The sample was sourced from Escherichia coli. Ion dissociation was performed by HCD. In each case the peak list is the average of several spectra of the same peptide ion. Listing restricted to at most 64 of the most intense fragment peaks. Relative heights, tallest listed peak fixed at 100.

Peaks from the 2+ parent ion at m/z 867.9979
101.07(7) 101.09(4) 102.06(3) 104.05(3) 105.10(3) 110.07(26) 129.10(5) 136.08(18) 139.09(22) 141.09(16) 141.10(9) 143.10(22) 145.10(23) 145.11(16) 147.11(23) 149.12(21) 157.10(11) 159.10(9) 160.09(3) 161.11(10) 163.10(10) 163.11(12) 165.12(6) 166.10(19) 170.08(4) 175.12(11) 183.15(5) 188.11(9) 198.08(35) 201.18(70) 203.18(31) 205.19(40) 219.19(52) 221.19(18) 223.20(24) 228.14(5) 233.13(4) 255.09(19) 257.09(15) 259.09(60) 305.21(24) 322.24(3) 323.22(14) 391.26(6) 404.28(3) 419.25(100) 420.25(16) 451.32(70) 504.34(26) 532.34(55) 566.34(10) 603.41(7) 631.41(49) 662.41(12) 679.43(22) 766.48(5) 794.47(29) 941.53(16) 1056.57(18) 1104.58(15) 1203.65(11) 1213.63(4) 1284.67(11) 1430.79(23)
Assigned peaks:
451.32 → y1 +K(+304.21)
566.34 → y2 +D
679.43 → y3 +L
1104.58 → y6 +YFD
1203.65 → y7 +V
419.25 → b1 +(+304.21)-N
532.34 → b2 +I
631.41 → b3 +V
794.47 → b4 +Y
941.53 → b5 +F
1056.57 → b6 +D
1284.67 → b8 +LD
391.26 → a1
504.34 → a2
603.41 → a3
766.48 → a4
136.08 → imm Y
305.21 → cleaved tag
Best match: (+304.21)-NIVYFDLDK(+304.21)
Posterior probability: 99%
Matched intensity: 39%
Backbone bonds with an ion: 8 of 8
From protein: Peptidoglycan-associated lipoprotein (pal, P0A912)
Location: 69-77